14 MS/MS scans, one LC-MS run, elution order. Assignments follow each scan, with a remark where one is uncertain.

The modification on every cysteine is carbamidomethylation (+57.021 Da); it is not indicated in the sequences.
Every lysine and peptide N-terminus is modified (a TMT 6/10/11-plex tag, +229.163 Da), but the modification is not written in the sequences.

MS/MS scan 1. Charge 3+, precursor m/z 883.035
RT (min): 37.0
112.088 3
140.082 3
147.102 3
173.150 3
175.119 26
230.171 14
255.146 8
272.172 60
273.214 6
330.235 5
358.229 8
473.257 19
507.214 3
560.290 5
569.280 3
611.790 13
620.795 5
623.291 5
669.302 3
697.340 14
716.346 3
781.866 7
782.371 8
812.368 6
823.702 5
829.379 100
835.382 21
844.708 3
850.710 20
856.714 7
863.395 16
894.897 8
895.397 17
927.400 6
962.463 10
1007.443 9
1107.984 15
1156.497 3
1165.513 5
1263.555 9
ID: QDSSSEVGEN[Deamidated]GRNM[Oxidation]DQGGGGS[Phospho]PR
ID confidence: 0.85
Competing matches: anything else (prob. 0.15)
Elemental formula: C95[13C]4H161N33[15N]O47PS
Intensity explained: 43%
Bond coverage: 8 of 22
Neutral mass: 2646.083 Da
Ions assigned: {"175.119": "y1", "272.172": "y2", "358.229": "b1", "473.257": "b2", "560.290": "b3", "863.395": "b6", "962.463": "b7", "1263.555": "b10", "255.146": "y2-NH3", "569.280": "y7-H3PO4", "697.340": "y8-H3PO4", "812.368": "y9-H3PO4", "716.346": "b5-H2O", "330.235": "a1", "112.088": "imm. R-NH3", "230.171": "whole tag"}

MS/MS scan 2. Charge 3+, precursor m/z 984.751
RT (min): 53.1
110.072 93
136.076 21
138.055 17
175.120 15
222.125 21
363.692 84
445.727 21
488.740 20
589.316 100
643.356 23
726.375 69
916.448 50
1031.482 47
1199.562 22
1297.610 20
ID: SGTNHYSTSSCT[Phospho]PPANGTDSIM[Oxidation]ANR via the M+1 peak
ID confidence: 0.15
Competing matches: SGTNHYSTSSCTPPANGTDS[Phospho]IM[Oxidation]ANR via the M+1 peak (prob. 0.10); SGTNHYSTSSCTPPANGT[Phospho]DSIM[Oxidation]ANR via the M+1 peak (prob. 0.05); SGTNHYST[Phospho]SSCTPPAN[Deamidated]GTDSIM[Oxidation]ANR (prob. 0.05); anything else (prob. 0.65)
Neutral mass: 2951.231 Da (M+1 peak)
Ions assigned under the best match: {"175.120": "y1", "589.316": "b4", "726.375": "b5", "363.692": "b5++", "488.740": "b7++", "643.356": "y6-CH4SO", "916.448": "y9-CH4SO", "110.072": "imm. H", "136.076": "imm. Y"}

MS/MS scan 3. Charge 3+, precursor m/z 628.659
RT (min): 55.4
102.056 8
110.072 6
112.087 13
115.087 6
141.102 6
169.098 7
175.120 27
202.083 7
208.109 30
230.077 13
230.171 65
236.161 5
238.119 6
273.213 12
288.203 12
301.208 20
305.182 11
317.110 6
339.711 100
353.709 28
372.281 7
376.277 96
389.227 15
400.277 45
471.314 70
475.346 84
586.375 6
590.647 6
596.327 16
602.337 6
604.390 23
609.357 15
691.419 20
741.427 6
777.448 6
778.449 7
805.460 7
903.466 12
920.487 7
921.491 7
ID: AVASS[Phospho]PAAN[Deamidated]NSEVK
ID confidence: 0.80
Competing matches: AVASS[Phospho]PAANN[Deamidated]SEVK (prob. 0.10); anything else (prob. 0.10)
Neutral mass: 1882.955 Da
Ions assigned under the best match: {"376.277": "y1", "475.346": "y2", "604.390": "y3", "691.419": "y4", "805.460": "y5", "920.487": "y6", "301.208": "b1", "400.277": "b2", "471.314": "b3", "586.375": "y3-H2O", "903.466": "y6-NH3", "273.213": "a1", "372.281": "a2", "141.102": "int PA-CO", "169.098": "int PA", "202.083": "int NS", "230.077": "int N[Deamidated]N", "317.110": "int N[Deamidated]NS", "102.056": "imm. E", "230.171": "whole tag", "921.491": "y6 isotope"}

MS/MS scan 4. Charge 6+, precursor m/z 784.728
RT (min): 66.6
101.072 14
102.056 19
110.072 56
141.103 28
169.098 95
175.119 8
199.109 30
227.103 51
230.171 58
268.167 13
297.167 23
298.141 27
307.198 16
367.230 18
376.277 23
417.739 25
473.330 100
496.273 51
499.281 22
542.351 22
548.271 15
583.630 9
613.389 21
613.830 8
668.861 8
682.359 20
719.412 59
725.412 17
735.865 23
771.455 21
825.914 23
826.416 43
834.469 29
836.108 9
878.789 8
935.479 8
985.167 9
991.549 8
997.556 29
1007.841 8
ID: HEPLQPSAHHSAEPAEAGKAETSESSGSAPAVPEASAS[Phospho]PK via the M+2 peak
ID confidence: 0.90
Competing matches: none
Elemental formula: C189[13C]12H318N52[15N]3O72P
Intensity explained: 84%
Bond coverage: 10 of 39
Neutral mass: 4702.324 Da (M+2 peak)
Ions assigned: {"376.277": "y1", "473.330": "y2", "548.271": "y8++", "367.230": "b1", "496.273": "b2", "297.167": "b3++", "834.469": "b5", "417.739": "b5++", "613.830": "b9++", "682.359": "b10++", "825.914": "b13++", "542.351": "y3-H3PO4", "613.389": "y4-H3PO4", "307.198": "y4-H3PO4++", "771.455": "y6-H3PO4", "997.556": "y8-H3PO4", "499.281": "y8-H3PO4++", "935.479": "y18-H3PO4++", "141.103": "int PA-CO", "169.098": "int PA", "199.109": "int EP-CO", "227.103": "int EP", "268.167": "int PAV", "298.141": "int AEP", "101.072": "imm. Q", "102.056": "imm. E", "110.072": "imm. H", "230.171": "whole tag", "826.416": "b13++ isotope"}

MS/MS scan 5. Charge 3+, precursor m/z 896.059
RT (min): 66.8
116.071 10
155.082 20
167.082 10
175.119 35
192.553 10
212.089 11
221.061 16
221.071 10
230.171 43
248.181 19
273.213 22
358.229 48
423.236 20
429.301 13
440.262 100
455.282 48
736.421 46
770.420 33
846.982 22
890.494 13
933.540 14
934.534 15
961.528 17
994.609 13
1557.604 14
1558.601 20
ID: AGPPPSPGAPS[Phospho]DDDDDDAGTTPPAR via the M+1 peak
ID confidence: 0.75
Competing matches: AGPPPSPGAPSDDDDDDAGTT[Phospho]PPAR via the M+1 peak (prob. 0.10); anything else (prob. 0.15)
Localization is not certain.
Neutral mass: 2685.155 Da (M+1 peak)
Ions assigned under the best match: {"175.119": "y1", "440.262": "y4", "770.420": "y8", "358.229": "b2", "455.282": "b3", "736.421": "b6", "890.494": "b8", "961.528": "b9", "423.236": "y4-NH3", "273.213": "a1", "933.540": "a9", "155.082": "int GP", "230.171": "whole tag"}

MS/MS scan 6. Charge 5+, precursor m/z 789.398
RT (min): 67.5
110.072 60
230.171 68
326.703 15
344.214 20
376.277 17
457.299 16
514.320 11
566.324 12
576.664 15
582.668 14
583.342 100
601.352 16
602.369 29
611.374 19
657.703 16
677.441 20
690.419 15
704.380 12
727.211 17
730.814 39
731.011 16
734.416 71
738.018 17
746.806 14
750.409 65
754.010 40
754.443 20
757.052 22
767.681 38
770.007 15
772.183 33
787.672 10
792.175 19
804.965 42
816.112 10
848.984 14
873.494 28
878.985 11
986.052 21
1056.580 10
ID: NLGSPPKS[Phospho]PT[Phospho]HAS[Phospho]PQHTQTEKDSTLK
ID confidence: 0.80
Competing matches: NLGS[Phospho]PPKS[Phospho]PTHAS[Phospho]PQHTQTEKDSTLK (prob. 0.10); NLGS[Phospho]PPKSPT[Phospho]HAS[Phospho]PQHTQTEKDSTLK (prob. 0.05)
Localization is not certain.
Neutral mass: 3941.954 Da
Ions assigned under the best match: {"376.277": "y1", "677.441": "y4", "690.419": "y8++", "754.443": "y9++", "804.965": "y10++", "873.494": "y11++", "582.668": "y11+++", "986.052": "y13++", "657.703": "y13+++", "344.214": "b1", "457.299": "b2", "514.320": "b3", "601.352": "b4", "583.342": "b4-H2O", "611.374": "b8-H3PO4++", "750.409": "b10-H3PO4++", "110.072": "imm. H", "230.171": "whole tag"}

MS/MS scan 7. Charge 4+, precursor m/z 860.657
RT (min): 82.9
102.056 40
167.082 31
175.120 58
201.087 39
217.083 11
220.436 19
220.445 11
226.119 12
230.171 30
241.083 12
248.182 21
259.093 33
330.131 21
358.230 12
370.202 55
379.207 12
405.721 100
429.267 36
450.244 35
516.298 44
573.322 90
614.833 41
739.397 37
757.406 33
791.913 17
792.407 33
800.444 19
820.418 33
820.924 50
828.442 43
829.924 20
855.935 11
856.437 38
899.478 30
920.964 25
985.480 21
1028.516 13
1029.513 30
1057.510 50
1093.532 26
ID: GAASGPSAAEEAGSEEAGPAGEPRGSQAS[Phospho]FLQR via the M+1 peak
ID confidence: 0.65
Competing matches: GAASGPSAAEEAGSEEAGPAGEPRGS[Phospho]QASFLQR via the M+1 peak (prob. 0.20)
Localization is not certain.
Neutral mass: 3438.599 Da (M+1 peak)
Ions assigned under the best match: {"175.120": "y1", "358.230": "b2", "429.267": "b3", "516.298": "b4", "573.322": "b5", "757.406": "b7", "828.442": "b8", "899.478": "b9", "1028.516": "b10", "614.833": "y11-H3PO4++", "791.913": "y15-H3PO4++", "820.418": "y16-H3PO4++", "855.935": "y17-H3PO4++", "739.397": "b7-H2O", "800.444": "a8", "226.119": "int AGP", "330.131": "int AEE", "102.056": "imm. E", "230.171": "whole tag", "820.924": "y16-H3PO4++ isotope", "856.437": "y17-H3PO4++ isotope", "1029.513": "b10 isotope"}

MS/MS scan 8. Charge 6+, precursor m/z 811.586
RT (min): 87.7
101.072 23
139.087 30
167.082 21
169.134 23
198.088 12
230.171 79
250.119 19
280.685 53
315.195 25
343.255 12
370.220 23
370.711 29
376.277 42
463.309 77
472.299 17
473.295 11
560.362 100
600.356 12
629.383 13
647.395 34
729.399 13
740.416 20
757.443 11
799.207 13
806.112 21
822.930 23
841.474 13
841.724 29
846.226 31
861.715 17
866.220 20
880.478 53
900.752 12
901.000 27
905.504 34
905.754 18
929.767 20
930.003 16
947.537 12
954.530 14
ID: LEQEQEGEKDIATEKPGS[Phospho]PVKSTPAS[Phospho]PVQS[Phospho]PSK
ID confidence: 0.20
Competing matches: LEQEQEGEKDIATEKPGSPVKST[Phospho]PAS[Phospho]PVQS[Phospho]PSK (prob. 0.15); LEQEQEGEKDIATEKPGS[Phospho]PVKST[Phospho]PASPVQS[Phospho]PSK (prob. 0.10); LEQEQEGEKDIATEKPGS[Phospho]PVKST[Phospho]PAS[Phospho]PVQSPSK (prob. 0.10); anything else (prob. 0.45)
Localization is not certain.
Neutral mass: 4863.472 Da
Ions assigned under the best match: {"376.277": "y1", "463.309": "y2", "560.362": "y3", "280.685": "y3++", "343.255": "b1", "472.299": "b2", "600.356": "b3", "729.399": "b4", "822.930": "b10++", "806.112": "b15+++", "629.383": "y4-H3PO4", "315.195": "y4-H3PO4++", "757.443": "y5-H3PO4", "101.072": "imm. Q", "230.171": "whole tag"}

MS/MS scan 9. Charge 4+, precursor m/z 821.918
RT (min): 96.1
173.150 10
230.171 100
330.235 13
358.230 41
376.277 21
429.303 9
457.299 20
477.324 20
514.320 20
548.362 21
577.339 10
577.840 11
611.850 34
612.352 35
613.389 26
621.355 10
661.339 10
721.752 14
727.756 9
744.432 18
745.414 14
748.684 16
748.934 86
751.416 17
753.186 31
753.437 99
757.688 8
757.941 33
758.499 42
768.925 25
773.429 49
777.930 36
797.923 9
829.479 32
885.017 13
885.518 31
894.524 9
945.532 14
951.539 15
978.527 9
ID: QVGVFS[Phospho]PARS[Phospho]PGTEEAKS[Phospho]PLATK
ID confidence: 0.80
Competing matches: QVGVFS[Phospho]PARS[Phospho]PGT[Phospho]EEAKSPLATK (prob. 0.10); QVGVFS[Phospho]PARSPGT[Phospho]EEAKS[Phospho]PLATK (prob. 0.05)
Localization is not certain.
Neutral mass: 3283.643 Da
Ions assigned under the best match: {"376.277": "y1", "477.324": "y2", "548.362": "y3", "758.499": "y5", "358.230": "b1", "457.299": "b2", "514.320": "b3", "613.389": "b4", "797.923": "y10-NH3++", "885.017": "y13-H3PO4++", "829.479": "b6-H3PO4", "577.339": "b9-H3PO4++", "330.235": "a1", "429.303": "a2", "230.171": "whole tag", "577.840": "b9-H3PO4++ isotope"}

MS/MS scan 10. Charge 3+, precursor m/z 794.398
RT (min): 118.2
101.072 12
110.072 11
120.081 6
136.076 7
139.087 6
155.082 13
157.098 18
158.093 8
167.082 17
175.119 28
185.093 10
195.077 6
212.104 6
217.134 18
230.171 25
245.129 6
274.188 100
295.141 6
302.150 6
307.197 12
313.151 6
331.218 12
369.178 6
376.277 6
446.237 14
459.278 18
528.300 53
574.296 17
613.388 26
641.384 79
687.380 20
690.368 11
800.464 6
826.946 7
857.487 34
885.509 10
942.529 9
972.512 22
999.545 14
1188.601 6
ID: TQS[Phospho]LPFGGPSQN[Deamidated]GLLQGDVR
ID confidence: 0.90
Competing matches: none
Elemental formula: C97[13C]4H163N27[15N]O36P
Intensity explained: 85%
Bond coverage: 10 of 19
Neutral mass: 2380.172 Da
Ions assigned: {"175.119": "y1", "274.188": "y2", "446.237": "y4", "574.296": "y5", "687.380": "y6", "800.464": "y7", "857.487": "y8", "972.512": "y9", "331.218": "b1", "459.278": "b2", "158.093": "y1-NH3", "528.300": "b3-H3PO4", "641.384": "b4-H3PO4", "885.509": "b6-H3PO4", "942.529": "b7-H3PO4", "999.545": "b8-H3PO4", "155.082": "int GP", "157.098": "int PS-CO", "167.082": "int PS-H2O", "185.093": "int PS", "212.104": "int GGP", "217.134": "int PF-CO", "245.129": "int PF", "295.141": "int PSQ-H2O", "302.150": "int PFG", "313.151": "int PSQ", "101.072": "imm. Q", "120.081": "imm. F", "230.171": "whole tag"}

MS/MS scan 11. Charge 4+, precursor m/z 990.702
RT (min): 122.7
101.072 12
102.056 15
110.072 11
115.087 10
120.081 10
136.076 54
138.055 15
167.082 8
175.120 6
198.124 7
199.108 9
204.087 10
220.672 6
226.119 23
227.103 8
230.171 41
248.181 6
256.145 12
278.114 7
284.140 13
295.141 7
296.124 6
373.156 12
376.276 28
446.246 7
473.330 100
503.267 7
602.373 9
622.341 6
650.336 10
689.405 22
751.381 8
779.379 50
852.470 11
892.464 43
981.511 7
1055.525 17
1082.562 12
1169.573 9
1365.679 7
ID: SEGFELYNNSAQNGS[Phospho]PESPQM[Oxidation]PWTEYSEPK via the M+2 peak
ID confidence: 0.35
Competing matches: SEGFELYNNSAQNGSPES[Phospho]PQM[Oxidation]PWTEYSEPK via the M+2 peak (prob. 0.35); SEGFELYNNS[Phospho]AQNGSPESPQM[Oxidation]PWTEYSEPK via the M+2 peak (prob. 0.15); SEGFELYNNS[Phospho]AQN[Deamidated]GSPESPQM[Oxidation]PWTEYSEPK via the M+1 peak (prob. 0.10)
Neutral mass: 3958.779 Da (M+2 peak)
Ions assigned under the best match: {"376.276": "y1", "473.330": "y2", "602.373": "y3", "689.405": "y4", "852.470": "y5", "981.511": "y6", "1082.562": "y7", "446.246": "b2", "503.267": "b3", "650.336": "b4", "779.379": "b5", "892.464": "b6", "1055.525": "b7", "1169.573": "b8", "622.341": "a4", "751.381": "a5", "198.124": "int PQ-CO", "199.108": "int PE-CO", "226.119": "int PQ", "227.103": "int PE", "256.145": "int PW-CO", "278.114": "int YN", "284.140": "int PW", "373.156": "int PQM[Oxidation]", "101.072": "imm. Q", "102.056": "imm. E", "120.081": "imm. F", "136.076": "imm. Y", "230.171": "whole tag"}

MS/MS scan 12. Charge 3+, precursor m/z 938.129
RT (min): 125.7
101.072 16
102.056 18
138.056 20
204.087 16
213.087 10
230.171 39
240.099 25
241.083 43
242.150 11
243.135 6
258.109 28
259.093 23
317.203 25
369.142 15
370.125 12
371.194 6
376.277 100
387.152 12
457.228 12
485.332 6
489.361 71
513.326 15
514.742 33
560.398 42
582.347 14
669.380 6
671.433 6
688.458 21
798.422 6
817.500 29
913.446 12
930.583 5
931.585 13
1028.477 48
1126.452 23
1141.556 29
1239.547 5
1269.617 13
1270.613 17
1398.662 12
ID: SPVS[Phospho]SEDDLQEEEQLEQAIK
ID confidence: 0.70
Competing matches: SPVSS[Phospho]EDDLQEEEQLEQAIK (prob. 0.25)
Localization is not certain.
Neutral mass: 2811.365 Da
Ions assigned under the best match: {"376.277": "y1", "489.361": "y2", "560.398": "y3", "688.458": "y4", "817.500": "y5", "930.583": "y6", "317.203": "b1", "513.326": "b3", "1126.452": "b8", "1239.547": "b9", "671.433": "y4-NH3", "582.347": "b4-H3PO4", "669.380": "b5-H3PO4", "798.422": "b6-H3PO4", "913.446": "b7-H3PO4", "1028.477": "b8-H3PO4", "1141.556": "b9-H3PO4", "1269.617": "b10-H3PO4", "1398.662": "b11-H3PO4", "485.332": "a3", "240.099": "int QE-H2O", "241.083": "int EE-H2O", "242.150": "int LQ", "243.135": "int LE", "258.109": "int QE", "259.093": "int EE", "369.142": "int QEE-H2O", "371.194": "int LQE", "387.152": "int QEE", "101.072": "imm. Q", "102.056": "imm. E", "230.171": "whole tag", "1270.613": "b10-H3PO4 isotope"}

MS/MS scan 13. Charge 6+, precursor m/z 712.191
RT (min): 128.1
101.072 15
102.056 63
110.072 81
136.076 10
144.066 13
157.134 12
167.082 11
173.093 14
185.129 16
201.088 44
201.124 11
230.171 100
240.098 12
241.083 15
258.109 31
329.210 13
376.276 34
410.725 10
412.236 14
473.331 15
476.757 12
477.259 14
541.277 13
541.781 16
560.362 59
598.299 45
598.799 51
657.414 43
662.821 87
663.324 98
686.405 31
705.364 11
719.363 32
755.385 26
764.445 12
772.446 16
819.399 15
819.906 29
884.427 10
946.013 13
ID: QLSQHEENELAEEQEALAEGLCSM[Oxidation]KLS[Phospho]PPSK via the M+2 peak
ID confidence: 0.80
Competing matches: QLSQHEENELAEEQEALAEGLCS[Phospho]M[Oxidation]KLSPPSK via the M+2 peak (prob. 0.10)
Localization is not certain.
Neutral mass: 4267.102 Da (M+2 peak)
Ions assigned under the best match: {"376.276": "y1", "560.362": "y3", "657.414": "y4", "329.210": "y4++", "686.405": "b4", "412.236": "b5++", "476.757": "b6++", "541.277": "b7++", "598.299": "b8++", "662.821": "b9++", "719.363": "b10++", "819.399": "b12++", "157.134": "int LA-CO", "173.093": "int AE-CO", "185.129": "int LA", "201.088": "int AE", "201.124": "int LS", "240.098": "int EQ-H2O", "258.109": "int EQ", "101.072": "imm. Q", "102.056": "imm. E", "110.072": "imm. H", "230.171": "whole tag", "477.259": "b6++ isotope", "541.781": "b7++ isotope", "598.799": "b8++ isotope", "663.324": "b9++ isotope", "819.906": "b12++ isotope"}

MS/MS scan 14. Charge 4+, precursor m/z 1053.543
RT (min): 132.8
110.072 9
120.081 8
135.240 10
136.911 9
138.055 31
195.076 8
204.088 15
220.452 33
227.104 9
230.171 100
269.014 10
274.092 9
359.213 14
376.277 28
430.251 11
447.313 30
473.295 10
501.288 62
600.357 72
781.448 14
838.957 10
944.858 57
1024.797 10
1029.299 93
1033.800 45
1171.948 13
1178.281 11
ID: EAAVPEEEGGT[Phospho]PEKEISIEDAKLEGEEEAK via the M+1 peak
ID confidence: 0.70
Competing matches: EAAVPEEEGGTPEKEIS[Phospho]IEDAKLEGEEEAK via the M+1 peak (prob. 0.20)
Localization is not certain.
Neutral mass: 4210.143 Da (M+1 peak)
Ions assigned under the best match: {"376.277": "y1", "447.313": "y2", "781.448": "y10++", "838.957": "y11++", "359.213": "b1", "430.251": "b2", "501.288": "b3", "600.357": "b4", "473.295": "a3", "230.171": "whole tag"}

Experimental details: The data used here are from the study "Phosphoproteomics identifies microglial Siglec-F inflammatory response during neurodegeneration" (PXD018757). The specimen is from Mus musculus. The digesting enzyme was trypsin. Frag. method: HCD.